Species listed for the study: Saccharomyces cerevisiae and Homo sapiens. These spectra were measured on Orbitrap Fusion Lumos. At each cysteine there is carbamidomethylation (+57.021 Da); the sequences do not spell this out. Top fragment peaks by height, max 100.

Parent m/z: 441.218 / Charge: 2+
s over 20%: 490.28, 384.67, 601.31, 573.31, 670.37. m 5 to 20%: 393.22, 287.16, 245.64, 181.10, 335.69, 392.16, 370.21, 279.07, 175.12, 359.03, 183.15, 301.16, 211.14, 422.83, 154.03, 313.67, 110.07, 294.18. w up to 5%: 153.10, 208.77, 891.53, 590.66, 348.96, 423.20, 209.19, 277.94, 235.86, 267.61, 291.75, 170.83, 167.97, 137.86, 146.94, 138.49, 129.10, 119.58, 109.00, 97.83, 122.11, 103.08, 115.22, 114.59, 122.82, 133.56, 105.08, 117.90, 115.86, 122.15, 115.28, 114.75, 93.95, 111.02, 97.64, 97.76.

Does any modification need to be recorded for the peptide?
Yes. The peptide carries the following: phosphorylation on T3.

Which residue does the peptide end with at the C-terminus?
Arginine, i.e. R.

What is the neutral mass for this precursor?
The m/z less the proton mass (1.00728), all multiplied by 2, is 880.421 Da.

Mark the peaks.
175.12 [y1] | 183.15 [a2] | 211.14 [b2] | 245.64 [y4++] | 279.07 [int PT(ph)] | 287.16 [y5-H3PO4++] | 294.18 [b3-H3PO4] | 335.69 [y6-H3PO4++] | 384.67 [y6++] | 392.16 [b3] | 393.22 [y3] | 490.28 [y4] | 573.31 [y5-H3PO4] | 670.37 [y6-H3PO4]

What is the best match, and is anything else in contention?
* LPT(ph)PFAR	near certain, 99%

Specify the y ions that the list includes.
y1, y3, y4 and y6.

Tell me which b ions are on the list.
b2 and b3.

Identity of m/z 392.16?
m/z 392.16 corresponds to b3, i.e. the first 3 residues (LPT), charge 1+.